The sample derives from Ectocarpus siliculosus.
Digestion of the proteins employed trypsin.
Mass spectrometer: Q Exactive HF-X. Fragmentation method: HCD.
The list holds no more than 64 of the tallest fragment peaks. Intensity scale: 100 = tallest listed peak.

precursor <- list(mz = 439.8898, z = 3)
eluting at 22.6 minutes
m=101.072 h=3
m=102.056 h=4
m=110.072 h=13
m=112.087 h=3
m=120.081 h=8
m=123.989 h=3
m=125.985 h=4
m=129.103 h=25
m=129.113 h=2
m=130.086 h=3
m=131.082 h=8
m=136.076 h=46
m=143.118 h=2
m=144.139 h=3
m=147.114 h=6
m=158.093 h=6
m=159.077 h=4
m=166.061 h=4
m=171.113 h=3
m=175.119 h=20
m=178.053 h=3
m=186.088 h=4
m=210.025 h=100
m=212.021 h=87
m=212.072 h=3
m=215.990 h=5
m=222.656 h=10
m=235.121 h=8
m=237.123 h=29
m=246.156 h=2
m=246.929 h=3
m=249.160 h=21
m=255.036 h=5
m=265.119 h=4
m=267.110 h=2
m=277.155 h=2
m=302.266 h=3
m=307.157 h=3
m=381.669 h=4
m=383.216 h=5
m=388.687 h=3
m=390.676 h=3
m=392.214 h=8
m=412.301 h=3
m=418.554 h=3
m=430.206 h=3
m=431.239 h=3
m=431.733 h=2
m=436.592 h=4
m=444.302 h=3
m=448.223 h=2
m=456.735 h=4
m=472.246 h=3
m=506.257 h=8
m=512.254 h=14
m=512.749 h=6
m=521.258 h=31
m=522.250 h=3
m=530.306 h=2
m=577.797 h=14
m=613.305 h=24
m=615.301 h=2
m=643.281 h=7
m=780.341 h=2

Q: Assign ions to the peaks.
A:
- 175.119: y1
- 444.302: y3
- 222.656: y3++
- 392.214: y6++
- 456.735: y7++
- 521.258: y8++
- 577.797: y9++
- 277.155: b2
- 158.093: y1-NH3
- 448.223: y7-NH3++
- 512.254: y8-H2O++
- 512.749: y8-NH3++
- 249.160: a2
- 102.056: imm(E)
- 110.072: imm(H)
- 112.087: imm(R-NH3)
- 129.113: imm(R)
- 136.076: imm(Y)

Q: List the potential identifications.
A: YIEEHSDLRR (confidence 99%)

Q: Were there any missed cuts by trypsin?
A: It contains 1, located after R9.

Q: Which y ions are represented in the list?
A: y1, y3, y6, y7, y8 and y9.

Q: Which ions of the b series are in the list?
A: b2.